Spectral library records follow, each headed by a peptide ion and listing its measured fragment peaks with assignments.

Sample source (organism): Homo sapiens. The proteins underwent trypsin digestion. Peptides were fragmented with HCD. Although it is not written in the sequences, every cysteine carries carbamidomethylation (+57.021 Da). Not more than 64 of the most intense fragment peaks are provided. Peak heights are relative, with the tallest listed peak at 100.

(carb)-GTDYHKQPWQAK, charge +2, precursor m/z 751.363
110.072   100 immonium H, 115.087   7, 129.102   67 y1-H2O, 130.065   13, 130.086   23 y1-NH3, 136.076   29 immonium Y, 141.066   8, 147.113   36 y1, 159.092   14 immonium W, 184.071   9 b2-H2O,
200.139   15 y2-H2O, 218.150   45 y2, 256.093   12, 256.145   23 PW-CO internal, 266.161   23 HK internal, 274.103   9, 284.138   31 PW internal, 287.218   7, 299.099   31 b3-H2O, 301.129   17 YH internal,
315.144   10 WQ internal, 315.202   13, 317.109   20 b3, 328.198   22 y3-H2O, 329.180   32 y3-NH3, 346.208   20 y3, 394.218   7 HKQ internal, 404.206   8, 412.199   33 QPW internal, 429.225   7 YHK internal,
483.235   13 PWQA internal, 511.779   14 y8++, 532.287   11 y4, 546.226   9, 557.275   7, 574.226   13, 593.307   7 y9++, 593.816   10, 611.307   8, 617.228   16 b5,
629.341   67 y5, 701.364   9, 701.860   11, 702.325   12, 710.372   18, 719.367   9, 721.354   9, 728.297   7 b6-NH3, 729.865   10, 730.362   17,
732.375   7, 739.387   14, 740.375   32 y6-NH3, 742.372   8, 745.330   10 b6, 757.392   7 y6, 812.370   10, 813.363   8, 830.383   15, 856.367   14,
873.392   14 b7, 874.380   7, 885.494   29 y7, 1022.544   11 y8
Chance of being right: 0.99